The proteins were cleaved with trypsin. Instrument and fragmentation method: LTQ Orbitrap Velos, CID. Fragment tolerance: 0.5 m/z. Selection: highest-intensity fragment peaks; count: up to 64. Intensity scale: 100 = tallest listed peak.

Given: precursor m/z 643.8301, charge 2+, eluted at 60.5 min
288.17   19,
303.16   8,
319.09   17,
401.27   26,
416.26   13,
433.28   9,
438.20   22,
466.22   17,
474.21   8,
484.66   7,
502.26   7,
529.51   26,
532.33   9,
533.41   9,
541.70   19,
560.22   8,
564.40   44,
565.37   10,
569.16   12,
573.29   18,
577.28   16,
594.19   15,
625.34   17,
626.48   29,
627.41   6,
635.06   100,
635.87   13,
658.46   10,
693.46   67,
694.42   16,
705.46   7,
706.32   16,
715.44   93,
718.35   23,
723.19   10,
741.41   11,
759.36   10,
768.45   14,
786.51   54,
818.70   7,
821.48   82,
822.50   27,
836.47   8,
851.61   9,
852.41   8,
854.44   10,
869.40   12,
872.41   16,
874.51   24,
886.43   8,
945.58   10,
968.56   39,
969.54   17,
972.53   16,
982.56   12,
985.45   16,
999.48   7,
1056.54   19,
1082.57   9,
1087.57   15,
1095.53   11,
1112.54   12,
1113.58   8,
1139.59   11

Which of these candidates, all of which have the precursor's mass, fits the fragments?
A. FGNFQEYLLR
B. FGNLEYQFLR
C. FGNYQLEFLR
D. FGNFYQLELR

FGNFQEYLLR, listed as A. Matches (b and y ions) = 17 for A, 10 for B, 12 for C and 12 for D.

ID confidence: confident
Fragment ions:
| m/z | ion |
|---|---|
| 288.17 | y2 |
| 319.09 | b3 |
| 401.27 | y3 |
| 438.20 | a4 |
| 466.22 | b4 |
| 484.66 | y7(2+) |
| 564.40 | y4 |
| 565.37 | y4+i |
| 577.28 | b5-NH3 |
| 594.19 | b5 |
| 635.06 | precursor-H2O(2+) |
| 693.46 | y5 |
| 694.42 | y5+i |
| 705.46 | b6-H2O |
| 706.32 | b6-NH3 |
| 723.19 | b6 |
| 821.48 | y6 |
| 822.50 | y6+i |
| 869.40 | b7-NH3 |
| 886.43 | b7 |
| 968.56 | y7 |
| 969.54 | y7+i |
| 999.48 | b8 |
| 1082.57 | y8 |
| 1095.53 | b9-NH3 |
| 1112.54 | b9 |
| 1113.58 | b9+i |
| 1139.59 | y9 |